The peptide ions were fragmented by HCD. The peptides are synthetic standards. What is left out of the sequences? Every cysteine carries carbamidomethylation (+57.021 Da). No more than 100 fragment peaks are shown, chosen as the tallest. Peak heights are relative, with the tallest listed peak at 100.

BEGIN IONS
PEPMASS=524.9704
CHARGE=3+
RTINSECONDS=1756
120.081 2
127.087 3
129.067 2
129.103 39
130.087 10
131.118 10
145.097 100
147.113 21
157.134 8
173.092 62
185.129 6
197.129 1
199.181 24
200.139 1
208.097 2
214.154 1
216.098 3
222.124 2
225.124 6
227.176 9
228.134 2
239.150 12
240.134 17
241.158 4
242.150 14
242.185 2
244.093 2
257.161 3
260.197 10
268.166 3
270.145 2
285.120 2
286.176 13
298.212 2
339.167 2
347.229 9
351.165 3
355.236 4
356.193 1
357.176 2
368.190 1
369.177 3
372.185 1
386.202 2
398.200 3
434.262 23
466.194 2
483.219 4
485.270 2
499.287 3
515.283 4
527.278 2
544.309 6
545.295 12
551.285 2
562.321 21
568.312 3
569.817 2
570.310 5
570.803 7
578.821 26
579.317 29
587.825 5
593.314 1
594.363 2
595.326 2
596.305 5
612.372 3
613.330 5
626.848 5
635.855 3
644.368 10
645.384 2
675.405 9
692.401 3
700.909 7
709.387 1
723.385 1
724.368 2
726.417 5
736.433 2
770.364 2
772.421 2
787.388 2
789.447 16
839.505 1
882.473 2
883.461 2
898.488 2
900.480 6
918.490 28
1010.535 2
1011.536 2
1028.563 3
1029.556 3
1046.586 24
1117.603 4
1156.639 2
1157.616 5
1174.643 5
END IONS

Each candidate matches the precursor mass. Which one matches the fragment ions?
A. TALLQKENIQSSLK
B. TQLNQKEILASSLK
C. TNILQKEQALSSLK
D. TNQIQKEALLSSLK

The peptide is TALLQKENIQSSLK (A). The number of matched b and y ions is 16 for A, 5 for B, 6 for C and 6 for D.

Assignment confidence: 99%
Fragment annotation:
y1-H2O 129.103
y1-NH3 130.087
a2 145.097
y1 147.113
int(AL-CO) 157.134
b2 173.092
int(AL) 185.129
int(LL-CO) 199.181
int(NI-CO) 200.139
int(LQ-CO) 214.154
int(QS) 216.098
int(LL) 227.176
int(NI) 228.134
int(LQ) 242.150
y2-H2O 242.185
int(EN) 244.093
int(QK) 257.161
y2 260.197
b3-H2O 268.166
b3 286.176
int(ALL) 298.212
int(ENI-H2O) 339.167
y3 347.229
int(LLQ) 355.236
int(NIQ) 356.193
int(ENI) 357.176
int(KEN) 372.185
int(QKE) 386.202
y4 434.262
int(KENI) 485.270
int(LQKE) 499.287
y9-NH3^2 515.283
y5-H2O 544.309
y5-NH3 545.295
y5 562.321
y10-H2O^2 578.821
y10-NH3^2 579.317
y10^2 587.825
y11-NH3^2 635.855
y11^2 644.368
y6 675.405
y12-NH3^2 692.401
y12^2 700.909
y13^2 736.433
y7-NH3 772.421
y7 789.447
y8-H2O 900.480
y8 918.490
y9-NH3 1029.556
y9 1046.586
y10-H2O 1156.639
y10-NH3 1157.616
y10 1174.643